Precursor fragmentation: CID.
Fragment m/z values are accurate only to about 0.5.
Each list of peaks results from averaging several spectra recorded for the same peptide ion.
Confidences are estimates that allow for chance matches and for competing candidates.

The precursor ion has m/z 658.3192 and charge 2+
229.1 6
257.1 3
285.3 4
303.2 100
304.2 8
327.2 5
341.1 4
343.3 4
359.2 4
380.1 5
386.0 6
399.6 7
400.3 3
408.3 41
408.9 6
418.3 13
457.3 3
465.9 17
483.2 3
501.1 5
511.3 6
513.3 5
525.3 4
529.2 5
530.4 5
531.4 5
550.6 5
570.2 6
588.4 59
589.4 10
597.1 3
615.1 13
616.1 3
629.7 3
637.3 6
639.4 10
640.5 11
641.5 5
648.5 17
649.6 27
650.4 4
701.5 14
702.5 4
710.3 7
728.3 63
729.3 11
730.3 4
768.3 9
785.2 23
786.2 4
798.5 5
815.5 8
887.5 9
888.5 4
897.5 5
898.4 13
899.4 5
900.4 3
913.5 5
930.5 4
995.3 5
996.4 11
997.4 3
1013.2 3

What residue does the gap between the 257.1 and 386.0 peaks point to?
Delta = 128.9; match: glutamate (E) (residue mass 129.0).

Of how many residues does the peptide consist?
11 residues long.

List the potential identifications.
C[Pyro-carbamidomethyl]LEDNLGIDKR
Probability correct: 99%
Competing matches: none close

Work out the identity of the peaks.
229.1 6 a2
257.1 3 b2
285.3 4 y2-H2O
303.2 100 y2
304.2 8 ?
327.2 5 ?
341.1 4 ?
343.3 4 ?
359.2 4 ?
380.1 5 ?
386.0 6 b3
399.6 7 ?
400.3 3 y3-H2O
408.3 41 y7^2
408.9 6 ?
418.3 13 y3
457.3 3 ?
465.9 17 y8^2
483.2 3 b4-H2O
501.1 5 b4
511.3 6 ?
513.3 5 y4-H2O
525.3 4 ?
529.2 5 ?
530.4 5 ?
531.4 5 ?
550.6 5 ?
570.2 6 ?
588.4 59 y5
589.4 10 y5 iso1
597.1 3 ?
615.1 13 b5
616.1 3 b5 iso1
629.7 3 ?
637.3 6 ?
639.4 10 ?
640.5 11 ?
641.5 5 ?
648.5 17 ?
649.6 27 precursor-H2O^2
650.4 4 ?
701.5 14 y6
702.5 4 y6 iso1
710.3 7 b6-H2O
728.3 63 b6
729.3 11 b6 iso1
730.3 4 ?
768.3 9 b7-NH3
785.2 23 b7
786.2 4 b7 iso1
798.5 5 y7-NH3
815.5 8 y7
887.5 9 ?
888.5 4 ?
897.5 5 ?
898.4 13 b8
899.4 5 b8 iso1
900.4 3 ?
913.5 5 y8-NH3
930.5 4 y8
995.3 5 ?
996.4 11 b9-NH3
997.4 3 b9-NH3 iso1
1013.2 3 ?

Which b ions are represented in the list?
b2, b3, b4, b5, b6, b7 and b8.

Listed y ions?
y2, y3, y5, y6, y7 and y8.